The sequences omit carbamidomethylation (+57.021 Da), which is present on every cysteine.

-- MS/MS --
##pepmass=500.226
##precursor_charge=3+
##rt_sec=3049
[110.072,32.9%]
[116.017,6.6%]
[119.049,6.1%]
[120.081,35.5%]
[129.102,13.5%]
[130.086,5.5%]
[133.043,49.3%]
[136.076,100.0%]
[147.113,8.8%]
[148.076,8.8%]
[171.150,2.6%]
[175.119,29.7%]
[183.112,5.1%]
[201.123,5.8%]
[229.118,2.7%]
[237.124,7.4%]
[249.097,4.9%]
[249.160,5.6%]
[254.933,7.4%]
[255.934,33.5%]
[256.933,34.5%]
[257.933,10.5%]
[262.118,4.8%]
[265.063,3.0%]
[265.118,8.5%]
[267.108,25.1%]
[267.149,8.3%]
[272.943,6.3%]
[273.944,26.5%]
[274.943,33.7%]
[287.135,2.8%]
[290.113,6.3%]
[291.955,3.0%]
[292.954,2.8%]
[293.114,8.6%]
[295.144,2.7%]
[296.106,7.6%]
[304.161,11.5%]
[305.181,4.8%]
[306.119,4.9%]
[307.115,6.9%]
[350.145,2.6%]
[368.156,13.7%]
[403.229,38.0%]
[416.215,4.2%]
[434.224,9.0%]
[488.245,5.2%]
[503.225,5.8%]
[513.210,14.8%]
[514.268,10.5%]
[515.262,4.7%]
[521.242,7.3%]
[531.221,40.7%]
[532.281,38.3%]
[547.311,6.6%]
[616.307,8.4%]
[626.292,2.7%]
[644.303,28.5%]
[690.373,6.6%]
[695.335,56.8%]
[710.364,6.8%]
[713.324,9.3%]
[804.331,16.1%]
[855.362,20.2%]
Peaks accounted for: 175.119: y_1 +R, 304.161: y_2 +E, 403.229: y_3 +V, 695.335: y_5 +YE, 855.362: y_6 +C, 267.108: b_2 +HE, 368.156: b_3 +T, 531.221: b_4 +Y, 644.303: b_5 +L, 804.331: b_6 +C, 287.135: y_2-NH3, 249.097: b_2-H2O, 350.145: b_3-H2O, 513.210: b_4-H2O, 626.292: b_5-H2O, 503.225: a_4, 616.307: a_5, 201.123: internal EV-CO, 229.118: internal EV, 237.124: internal TY-CO, 265.118: internal TY, 293.114: internal YE, 110.072: immonium H, 133.043: immonium C(cam), 136.076: immonium Y
Possible sequences:
  HETYLCYEVER (0.99)
PTMs: only the fixed ones; Elemental formula: C65H95N17O22S; Source protein: DNA dC->dU-editing enzyme APOBEC-3G (APOBEC3G, Q9HC16); Protein positions: 216-226; Order not fixed by the main ion series: H1-E2, Y7-E8

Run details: Sample from Homo sapiens. Experimental condition: material: peripheral blood mononuclear cell nuclear extract; treatment: none (nuclear proteome); extract: nuclear extract, FASP digest; method: label-free, SAX fractionation; fraction: SAX pH 4. Enzymatic digestion was performed using trypsin. Fragmentation mode: HCD.